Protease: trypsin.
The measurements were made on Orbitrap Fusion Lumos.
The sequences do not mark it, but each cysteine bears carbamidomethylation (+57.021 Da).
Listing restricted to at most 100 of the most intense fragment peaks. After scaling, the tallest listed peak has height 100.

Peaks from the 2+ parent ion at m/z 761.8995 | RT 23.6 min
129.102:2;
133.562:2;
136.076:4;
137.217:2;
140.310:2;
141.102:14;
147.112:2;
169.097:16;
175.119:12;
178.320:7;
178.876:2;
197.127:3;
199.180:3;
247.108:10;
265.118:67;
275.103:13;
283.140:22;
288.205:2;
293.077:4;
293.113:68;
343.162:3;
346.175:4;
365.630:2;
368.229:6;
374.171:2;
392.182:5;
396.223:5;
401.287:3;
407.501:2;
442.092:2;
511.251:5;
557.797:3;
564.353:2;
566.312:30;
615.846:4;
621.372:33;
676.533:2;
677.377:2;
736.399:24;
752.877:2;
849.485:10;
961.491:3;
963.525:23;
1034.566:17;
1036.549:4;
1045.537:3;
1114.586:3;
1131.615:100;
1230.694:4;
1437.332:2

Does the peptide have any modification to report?
No, none.

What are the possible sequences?
EYVPANIDGYLIR (99%)

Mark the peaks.
y10 = 1131.615, b2 = 293.113, a2 = 265.118, y5 = 621.372, y10++ = 566.312, y6 = 736.399, y8 = 963.525, internal-PAN = 283.140, y9 = 1034.566, internal-PA = 169.097, internal-PA-CO = 141.102, b2-H2O = 275.103, y1 = 175.119, y7 = 849.485, internal-PANID = 511.251, internal-PANI = 396.223, b3 = 392.182, y11++ = 615.846, y11 = 1230.694, imm(Y) = 136.076, y3 = 401.287, internal-NID = 343.162, y10-NH3++ = 557.797, y10-NH3 = 1114.586, internal-VP = 197.127, b3-H2O = 374.171, y4 = 564.353, y2 = 288.205

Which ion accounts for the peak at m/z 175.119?
That's y1 at m/z 175.119, in other words the last residue (R), charge 1+.

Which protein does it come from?
Bifunctional 3'-5' exonuclease/ATP-dependent helicase WRN (FFA-1, Q6GPM6), residues 1285 to 1297 (other genes whose proteins hold it: 1).

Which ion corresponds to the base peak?
m/z 1131.615 corresponds to y10, i.e. the last 10 residues (PANIDGYLIR), charge 1+.

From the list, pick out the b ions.
b2 and b3.